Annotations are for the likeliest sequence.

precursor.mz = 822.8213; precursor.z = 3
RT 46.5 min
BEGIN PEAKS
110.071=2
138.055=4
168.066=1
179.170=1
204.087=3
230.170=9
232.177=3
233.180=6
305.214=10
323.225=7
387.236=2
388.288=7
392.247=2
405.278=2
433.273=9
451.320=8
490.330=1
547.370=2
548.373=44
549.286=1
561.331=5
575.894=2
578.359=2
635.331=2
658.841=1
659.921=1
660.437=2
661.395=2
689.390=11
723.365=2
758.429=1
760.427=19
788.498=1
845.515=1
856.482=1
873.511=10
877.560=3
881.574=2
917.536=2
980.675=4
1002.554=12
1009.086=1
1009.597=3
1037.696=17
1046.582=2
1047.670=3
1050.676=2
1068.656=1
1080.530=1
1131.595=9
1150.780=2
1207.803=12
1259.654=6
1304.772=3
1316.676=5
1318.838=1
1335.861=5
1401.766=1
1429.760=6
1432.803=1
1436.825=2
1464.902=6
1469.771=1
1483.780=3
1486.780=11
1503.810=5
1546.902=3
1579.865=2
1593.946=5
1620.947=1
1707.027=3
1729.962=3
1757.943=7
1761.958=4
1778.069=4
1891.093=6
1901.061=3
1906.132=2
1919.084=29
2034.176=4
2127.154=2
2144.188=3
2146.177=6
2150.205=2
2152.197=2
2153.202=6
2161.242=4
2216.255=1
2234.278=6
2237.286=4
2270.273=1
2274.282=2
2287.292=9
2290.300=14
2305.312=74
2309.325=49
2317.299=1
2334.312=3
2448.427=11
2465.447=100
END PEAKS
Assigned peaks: 305.214 is tag ion, 405.278 is a1, 433.273 is b1, 451.320 is y1, 548.373 is y2, 561.331 is b2, 575.894 is y5^2+, 659.921 is y7-NH3^2+, 660.437 is int. GLGK[TMTpro], 661.395 is a3, 689.390 is b3, 760.427 is b4, 845.515 is a5, 856.482 is b5-NH3, 873.511 is b5, 980.675 is y3, 1002.554 is b6, 1009.086 is y13-NH3^2+, 1037.696 is y4, 1131.595 is b7, 1150.780 is y5, 1207.803 is y6, 1259.654 is b8, 1316.676 is b9, 1318.838 is y7-NH3, 1335.861 is y7, 1401.766 is a10, 1429.760 is b10, 1464.902 is y8, 1486.780 is b11, 1593.946 is y9, 1707.027 is y10, 1778.069 is y11, 1891.093 is a12, 1901.061 is b12-H2O, 1906.132 is y12, 1919.084 is b12, 2034.176 is y13
Sequence: [TMTpro]-QQQALEEQGLGK[TMTpro]PK[TMTpro] (99%)
Modified residues: a TMTpro tag on the N-terminus, a TMTpro tag on K12 and a TMTpro tag on K14
Formula: C90[13C]21H187N23[15N]6O32
Calculated monoisotopic mass: 2465.4424 Da
Explained intensity: 40%
Backbone bonds with an ion: 13 of 13
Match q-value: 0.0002
Stretches of unproven order: none

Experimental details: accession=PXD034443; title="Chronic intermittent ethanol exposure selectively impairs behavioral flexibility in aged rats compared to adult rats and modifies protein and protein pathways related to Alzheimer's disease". The origin of the sample is Rattus norvegicus. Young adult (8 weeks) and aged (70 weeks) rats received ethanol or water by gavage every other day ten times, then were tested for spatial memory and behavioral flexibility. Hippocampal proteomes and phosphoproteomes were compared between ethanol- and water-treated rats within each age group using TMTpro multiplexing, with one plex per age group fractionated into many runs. Recorded for this sample: material: hippocampus; time: aged (70 weeks old at start); tmt mix: ethanol gavage and water gavage rats; fraction: 4. Protease used: trypsin. The data come from Q Exactive HF.